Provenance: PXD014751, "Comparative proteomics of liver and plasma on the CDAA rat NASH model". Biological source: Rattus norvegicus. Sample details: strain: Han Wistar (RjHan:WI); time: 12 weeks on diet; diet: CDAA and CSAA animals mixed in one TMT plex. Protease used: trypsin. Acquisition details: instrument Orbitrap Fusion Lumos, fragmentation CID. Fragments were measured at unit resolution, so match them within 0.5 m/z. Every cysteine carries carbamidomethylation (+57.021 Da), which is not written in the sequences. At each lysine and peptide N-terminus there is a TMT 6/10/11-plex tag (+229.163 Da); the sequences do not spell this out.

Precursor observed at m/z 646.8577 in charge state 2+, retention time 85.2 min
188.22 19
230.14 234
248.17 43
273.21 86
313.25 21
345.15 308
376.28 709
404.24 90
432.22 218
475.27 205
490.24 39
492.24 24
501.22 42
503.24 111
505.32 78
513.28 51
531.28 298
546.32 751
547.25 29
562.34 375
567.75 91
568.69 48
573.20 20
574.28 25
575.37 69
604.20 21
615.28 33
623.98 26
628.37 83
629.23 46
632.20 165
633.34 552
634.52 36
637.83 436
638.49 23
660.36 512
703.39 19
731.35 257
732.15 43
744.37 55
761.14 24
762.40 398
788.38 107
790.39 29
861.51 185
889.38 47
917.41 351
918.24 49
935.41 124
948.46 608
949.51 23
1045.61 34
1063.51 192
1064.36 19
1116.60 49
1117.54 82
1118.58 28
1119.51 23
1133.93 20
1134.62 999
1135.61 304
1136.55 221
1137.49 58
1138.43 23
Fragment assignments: 376.28 = y1 +K, 505.32 = y2 +E, 562.34 = y3 +G, 633.34 = y4 +A, 762.40 = y5 +E, 861.51 = y6 +V, 948.46 = y7 +S, 345.15 = b1 +D, 432.22 = b2 +S, 531.28 = b3 +V, 660.36 = b4 +E, 731.35 = b5 +A, 788.38 = b6 +G, 917.41 = b7 +E, 615.28 = y4-H2O, 744.37 = y5-H2O, 513.28 = b3-H2O, 404.24 = a2, 503.24 = a3, 703.39 = a5, 889.38 = a7, 637.83 = prec-H2O++, 634.52 = y4 isotope, 732.15 = b5 isotope, 918.24 = b7 isotope, 949.51 = y7 isotope
Suggested sequence: DSVEAGEK
Match confidence: firm, 99%
PTMs: only the fixed ones
Precursor error: -1.3 ppm
Explained intensity: 58%
Bonds covered: 7 of 7
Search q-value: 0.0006
Organism: Rattus norvegicus
Precursor neutral mass: 1291.701 Da
Cleavage: one end was not made by the enzyme
Order taken from the database: none